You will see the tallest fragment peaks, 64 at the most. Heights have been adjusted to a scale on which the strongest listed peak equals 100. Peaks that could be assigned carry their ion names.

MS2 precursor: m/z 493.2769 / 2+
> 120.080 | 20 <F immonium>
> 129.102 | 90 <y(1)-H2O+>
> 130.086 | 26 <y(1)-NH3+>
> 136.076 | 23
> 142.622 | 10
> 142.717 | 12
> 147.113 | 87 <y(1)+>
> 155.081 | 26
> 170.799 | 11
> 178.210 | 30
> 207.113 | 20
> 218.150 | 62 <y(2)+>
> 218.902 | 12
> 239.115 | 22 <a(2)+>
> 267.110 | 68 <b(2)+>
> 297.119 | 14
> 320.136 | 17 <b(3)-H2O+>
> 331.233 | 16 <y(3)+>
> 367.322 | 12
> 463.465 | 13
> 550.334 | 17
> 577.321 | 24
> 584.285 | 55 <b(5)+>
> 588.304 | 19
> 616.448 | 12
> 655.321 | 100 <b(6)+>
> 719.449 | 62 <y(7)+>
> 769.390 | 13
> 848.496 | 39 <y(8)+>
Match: HEAFVALAK, probability 99%
Calculated monoisotopic mass: 984.5393 Da | Mass error: -0.0 ppm | Intensity explained: 71% | Protein's organism: Trichoplusia ni | Precursor neutral mass: 984.539 Da

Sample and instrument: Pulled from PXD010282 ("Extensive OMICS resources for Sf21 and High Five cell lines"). Species in the dataset: Spodoptera frugiperda and Trichoplusia ni. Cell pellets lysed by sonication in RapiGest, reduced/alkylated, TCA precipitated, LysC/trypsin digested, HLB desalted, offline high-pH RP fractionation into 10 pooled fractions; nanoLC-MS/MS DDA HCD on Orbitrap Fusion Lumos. The sample: strain: High Five; material: cells; extract: tryptic peptides, high pH reversed-phase prefractionated; method: MaxQuant Andromeda peak list, HCD FTMS. The proteins were cleaved with trypsin. Fragment m/z values are singly charged equivalents where a charge could be assigned, and as recorded otherwise.